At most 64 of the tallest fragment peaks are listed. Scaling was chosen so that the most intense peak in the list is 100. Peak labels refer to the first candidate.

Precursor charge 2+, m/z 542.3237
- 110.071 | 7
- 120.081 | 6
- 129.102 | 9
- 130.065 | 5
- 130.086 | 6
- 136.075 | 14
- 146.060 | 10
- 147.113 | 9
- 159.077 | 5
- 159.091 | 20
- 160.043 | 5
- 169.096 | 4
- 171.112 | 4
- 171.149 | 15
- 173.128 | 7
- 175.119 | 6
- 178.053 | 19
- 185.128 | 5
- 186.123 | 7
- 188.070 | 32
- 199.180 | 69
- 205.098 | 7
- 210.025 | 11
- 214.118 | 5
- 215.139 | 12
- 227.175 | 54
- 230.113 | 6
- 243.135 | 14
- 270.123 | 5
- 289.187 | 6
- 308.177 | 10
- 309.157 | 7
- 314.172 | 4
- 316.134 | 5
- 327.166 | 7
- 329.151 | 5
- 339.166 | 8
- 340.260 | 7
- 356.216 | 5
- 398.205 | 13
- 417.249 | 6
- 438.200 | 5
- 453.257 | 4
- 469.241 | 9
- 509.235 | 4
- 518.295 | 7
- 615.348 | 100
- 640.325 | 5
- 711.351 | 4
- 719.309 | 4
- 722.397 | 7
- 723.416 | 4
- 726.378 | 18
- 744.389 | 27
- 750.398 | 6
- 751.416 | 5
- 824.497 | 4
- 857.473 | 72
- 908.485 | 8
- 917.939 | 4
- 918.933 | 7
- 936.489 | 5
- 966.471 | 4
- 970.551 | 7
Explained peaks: 147.113 is y1+, 289.187 is y3+, 417.249 is y4+, 518.295 is y5+, 615.348 is y6+, 308.177 is y6++, 744.389 is y7+, 857.473 is y8+, 970.551 is y9+, 227.175 is b2+, 340.260 is b3+, 129.102 is y1-H2O+, 130.086 is y1-NH3+, 726.378 is y7-H2O+, 199.180 is a2+, 215.139 is internal LE-CO, 230.113 is internal TQ, 243.135 is internal LE, 309.157 is internal PTQ-H2O, 327.166 is internal PTQ, 356.216 is internal LLE, 398.205 is internal PTQA, 469.241 is internal PTQAA
First choice: LLLEPTQAAK, firm
Modifications: none; Formula: C49H86N12O15; Monoisotopic mass: 1082.6336 Da; Precursor mass error: -0.7 ppm; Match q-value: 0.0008; Protein: Midasin (Mdn1, A2ANY6); Residues: 5326-5335; Organism: Mus musculus; Stretches of unproven order: none

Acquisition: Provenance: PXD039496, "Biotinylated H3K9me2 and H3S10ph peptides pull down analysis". Species of origin: Mus musculus. The sample: strain: EGFP-SSC cell line; material: spermatogonial stem cell lysate; time: 48 h differentiation co-culture; extract: biotin-streptavidin peptide pull-down, on-bead digest. The digestion used trypsin. The experiment used Orbitrap Fusion Lumos as its mass spectrometer. Fragment peaks have been charge-reduced to 1+ wherever their charge could be determined.